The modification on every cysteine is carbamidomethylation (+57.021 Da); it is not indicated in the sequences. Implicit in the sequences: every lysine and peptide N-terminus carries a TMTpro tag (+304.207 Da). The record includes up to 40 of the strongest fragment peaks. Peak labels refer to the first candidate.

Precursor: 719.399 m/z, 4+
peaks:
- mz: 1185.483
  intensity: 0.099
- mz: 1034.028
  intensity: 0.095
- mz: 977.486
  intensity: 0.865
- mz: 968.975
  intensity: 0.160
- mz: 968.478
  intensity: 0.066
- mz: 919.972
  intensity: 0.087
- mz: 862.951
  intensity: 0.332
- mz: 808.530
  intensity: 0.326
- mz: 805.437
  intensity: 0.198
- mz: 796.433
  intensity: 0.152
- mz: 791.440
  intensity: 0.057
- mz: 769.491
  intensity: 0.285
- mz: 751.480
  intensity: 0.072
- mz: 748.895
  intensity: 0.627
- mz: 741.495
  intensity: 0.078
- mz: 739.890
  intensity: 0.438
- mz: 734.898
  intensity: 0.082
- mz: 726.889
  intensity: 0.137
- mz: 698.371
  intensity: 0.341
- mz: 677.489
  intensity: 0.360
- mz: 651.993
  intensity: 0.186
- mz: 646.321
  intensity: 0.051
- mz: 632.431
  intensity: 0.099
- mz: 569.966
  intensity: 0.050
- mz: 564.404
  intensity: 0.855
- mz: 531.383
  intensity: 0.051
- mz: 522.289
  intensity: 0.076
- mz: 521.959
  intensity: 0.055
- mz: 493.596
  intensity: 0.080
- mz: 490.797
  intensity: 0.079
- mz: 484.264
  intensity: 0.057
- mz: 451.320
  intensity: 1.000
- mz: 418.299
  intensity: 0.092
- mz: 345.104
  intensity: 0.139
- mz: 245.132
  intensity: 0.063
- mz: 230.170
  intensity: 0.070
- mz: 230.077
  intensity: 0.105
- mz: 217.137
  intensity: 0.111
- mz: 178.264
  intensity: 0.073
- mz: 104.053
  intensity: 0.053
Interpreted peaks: 104.053 imm(M) | 217.137 internal IM-CO | 230.077 internal DN | 245.132 internal IM | 345.104 internal DND | 418.299 b1 | 451.320 y1 | 490.797 b6++ | 531.383 b2 | 564.404 y2 | 632.431 b3 | 677.489 y3 | 698.371 b10++ | 739.890 b11-H2O++ | 741.495 a4 | 748.895 b11++ | 751.480 b4-H2O | 769.491 b4 | 796.433 b12-H2O++ | 805.437 b12++ | 808.530 y4 | 862.951 b13++ | 919.972 b14++ | 968.478 b15-H2O++ | 968.975 b15-NH3++ | 977.486 b15++ | 1034.028 b16++
Best candidate: IITHPNFNGN[Ammonia-loss]TLDNDIMLIK
Conf.: long shot
Competing matches: IITHPNFN[Ammonia-loss]GNTLDNDIMLIK (long shot)
Measured neutral mass: 2873.567 Da

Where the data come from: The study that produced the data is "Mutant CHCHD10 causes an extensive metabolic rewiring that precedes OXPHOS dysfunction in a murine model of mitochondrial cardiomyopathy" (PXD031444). Origin (species): Mus musculus. The sample: material: heart. The peptides result from digestion with trypsin. Data were collected with HCD fragmentation on Orbitrap Fusion Lumos.